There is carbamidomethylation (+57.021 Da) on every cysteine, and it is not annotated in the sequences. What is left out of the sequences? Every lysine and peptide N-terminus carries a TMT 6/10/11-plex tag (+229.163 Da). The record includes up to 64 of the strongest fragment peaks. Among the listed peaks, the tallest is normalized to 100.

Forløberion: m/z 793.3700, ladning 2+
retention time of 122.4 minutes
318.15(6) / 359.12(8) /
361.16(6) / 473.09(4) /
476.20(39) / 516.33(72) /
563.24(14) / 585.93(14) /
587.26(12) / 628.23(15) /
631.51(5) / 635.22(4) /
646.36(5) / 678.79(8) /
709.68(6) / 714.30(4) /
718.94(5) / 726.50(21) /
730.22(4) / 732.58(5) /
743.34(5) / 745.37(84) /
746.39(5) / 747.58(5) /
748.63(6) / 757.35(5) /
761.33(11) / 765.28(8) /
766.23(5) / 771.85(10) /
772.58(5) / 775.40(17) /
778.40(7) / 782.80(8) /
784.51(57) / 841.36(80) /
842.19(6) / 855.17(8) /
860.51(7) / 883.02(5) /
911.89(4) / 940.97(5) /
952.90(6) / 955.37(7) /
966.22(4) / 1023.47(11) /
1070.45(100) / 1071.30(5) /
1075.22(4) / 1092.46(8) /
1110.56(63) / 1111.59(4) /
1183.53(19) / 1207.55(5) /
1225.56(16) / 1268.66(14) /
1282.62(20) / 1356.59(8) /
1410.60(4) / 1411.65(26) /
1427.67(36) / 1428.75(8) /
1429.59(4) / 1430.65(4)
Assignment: MDSYDNDLVER
Match probability: 99%
Modified residues: only the fixed ones
Calculated mass: 1584.7293 Da
Mass error: -2.4 ppm
Matched intensity: 69%
Cleavages seen: 10 of 10
From protein: Long-chain-fatty-acid--CoA ligase 1 (Acsl1, P18163)
Protein's organism: Rattus norvegicus
Neutral mass: 1584.725 Da
Specificity: one end was not made by the enzyme
Residues the ladder does not order: none
Marked peaks:
| m/z | ion |
|---|---|
| 1070.45 | b7 |
| 745.37 | y6 |
| 841.36 | b5 |
| 516.33 | y4 |
| 1110.56 | y9 |
| 784.51 | prec-H2O²⁺ |
| 476.20 | b2 |
| 1411.65 | b10 |
| 726.50 | b4 |
| 1282.62 | b9 |
| 1183.53 | b8 |
| 1225.56 | y10 |
| 563.24 | b3 |
| 1023.47 | y8 |
| 1092.46 | y9-H2O |
| 955.37 | b6 |
| 860.51 | y7 |
| 842.19 | b5 isotope |
| 361.16 | b1 |
| 1207.55 | y10-H2O |
| 746.39 | y6 isotope |
| 1071.30 | b7 isotope |
| 1111.59 | y9 isotope |

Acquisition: Source species: Rattus norvegicus. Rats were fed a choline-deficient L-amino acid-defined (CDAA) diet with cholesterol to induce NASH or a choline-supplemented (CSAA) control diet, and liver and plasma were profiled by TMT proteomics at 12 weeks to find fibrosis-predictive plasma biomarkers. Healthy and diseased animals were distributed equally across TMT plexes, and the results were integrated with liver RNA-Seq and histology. Sample conditions: strain: Han Wistar (RjHan:WI); time: 12 weeks on diet; diet: CDAA and CSAA animals mixed in one TMT plex. Digestion protease: trypsin. Recorded with CID fragmentation (instrument: Orbitrap Fusion Lumos). Fragment m/z values are accurate only to about 0.5.